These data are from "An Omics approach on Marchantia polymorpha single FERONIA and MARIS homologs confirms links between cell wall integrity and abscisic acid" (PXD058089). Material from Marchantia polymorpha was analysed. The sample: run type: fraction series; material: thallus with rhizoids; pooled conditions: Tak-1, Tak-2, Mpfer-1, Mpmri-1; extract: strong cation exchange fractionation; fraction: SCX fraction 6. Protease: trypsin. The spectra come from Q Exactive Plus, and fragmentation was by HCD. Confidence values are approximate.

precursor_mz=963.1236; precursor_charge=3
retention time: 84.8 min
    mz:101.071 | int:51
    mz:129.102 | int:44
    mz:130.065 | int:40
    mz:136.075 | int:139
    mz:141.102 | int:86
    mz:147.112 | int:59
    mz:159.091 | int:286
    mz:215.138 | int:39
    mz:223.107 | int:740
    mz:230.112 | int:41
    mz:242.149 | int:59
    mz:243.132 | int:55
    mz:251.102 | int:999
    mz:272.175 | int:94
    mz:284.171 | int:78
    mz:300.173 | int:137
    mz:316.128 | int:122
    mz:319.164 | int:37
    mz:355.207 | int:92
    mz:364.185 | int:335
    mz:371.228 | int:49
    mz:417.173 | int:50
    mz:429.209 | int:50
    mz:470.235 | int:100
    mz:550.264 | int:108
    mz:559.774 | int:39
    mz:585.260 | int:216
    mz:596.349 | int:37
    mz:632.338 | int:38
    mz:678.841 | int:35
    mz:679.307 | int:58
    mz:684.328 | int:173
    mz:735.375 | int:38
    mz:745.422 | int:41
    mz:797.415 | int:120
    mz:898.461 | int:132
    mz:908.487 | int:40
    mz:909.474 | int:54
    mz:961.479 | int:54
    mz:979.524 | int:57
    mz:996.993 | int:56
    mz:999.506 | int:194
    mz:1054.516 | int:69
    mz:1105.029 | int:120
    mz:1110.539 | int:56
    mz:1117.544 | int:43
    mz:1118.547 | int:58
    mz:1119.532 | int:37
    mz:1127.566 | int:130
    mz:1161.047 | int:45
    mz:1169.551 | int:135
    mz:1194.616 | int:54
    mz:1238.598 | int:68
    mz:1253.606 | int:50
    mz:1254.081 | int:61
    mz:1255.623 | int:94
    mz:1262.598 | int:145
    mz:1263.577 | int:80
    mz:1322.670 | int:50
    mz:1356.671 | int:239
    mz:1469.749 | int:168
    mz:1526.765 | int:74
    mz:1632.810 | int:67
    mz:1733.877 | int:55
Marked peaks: 147.112 y1 +K, 284.171 y2 +H, 355.207 y3 +A, 470.235 y4 +D, 585.260 y5 +D, 684.328 y6 +V, 797.415 y7 +L, 898.461 y8 +T, 999.506 y9 +T, 1127.566 y10 +Q, 1255.623 y11 +Q, 1356.671 y12 +T, 678.841 y12++, 1469.749 y13 +L, 735.375 y13++, 1632.810 y14 +Y, 1733.877 y15 +T, 961.479 y17++ +ST, 996.993 y18++ +A, 1054.516 y19++ +D, 1105.029 y20++ +T, 1169.551 y21++ +E, 1262.598 y22++ +W, 251.102 b2 +SY, 364.185 b3 +I, 550.264 b4 +W, 679.307 b5 +E, 129.102 y1-H2O, 1110.539 y10-NH3, 1238.598 y11-NH3, 1161.047 y21-NH3++, 1254.081 y22-NH3++, 223.107 a2, 215.138 internal LT, 230.112 internal TQ, 316.128 internal WE, 417.173 internal WET, 429.209 internal IWE, 101.071 imm(Q), 136.075 imm(Y), 159.091 imm(W)
Top candidate: SYIWETDASTTYLTQQTTLVDDAHK (99%)
Formula: C127H191N31O46; Calculated mass: 2886.3559 Da; Bond coverage: 22 of 24; Protein's organism: Marchantia polymorpha